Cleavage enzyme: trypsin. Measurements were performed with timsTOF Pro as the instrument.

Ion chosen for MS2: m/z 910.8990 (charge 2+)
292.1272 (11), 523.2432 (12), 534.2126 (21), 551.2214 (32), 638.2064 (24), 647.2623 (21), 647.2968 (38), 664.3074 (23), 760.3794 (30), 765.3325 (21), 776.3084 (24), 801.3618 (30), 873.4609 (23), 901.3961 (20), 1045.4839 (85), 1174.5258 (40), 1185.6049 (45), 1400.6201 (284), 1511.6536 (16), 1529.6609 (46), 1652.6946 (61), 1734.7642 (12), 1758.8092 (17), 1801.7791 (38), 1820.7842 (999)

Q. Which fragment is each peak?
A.
m/z 292.1272: b3
m/z 523.2432: y8^2+
m/z 551.2214: y4
m/z 647.2623: b6
m/z 664.3074: y5
m/z 765.3325: y12^2+
m/z 776.3084: b7
m/z 801.3618: y6
m/z 1045.4839: y8
m/z 1174.5258: y9
m/z 1400.6201: y11
m/z 1511.6536: y12-18
m/z 1529.6609: y12
m/z 1820.7842: p

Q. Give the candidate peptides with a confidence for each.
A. SGFEPEEPFHITC[Carbamidomethyl]DR - 0.99

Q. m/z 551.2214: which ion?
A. m/z 551.2214 is assigned as y4, that is, the last 4 residues (TCDR), charge 1+.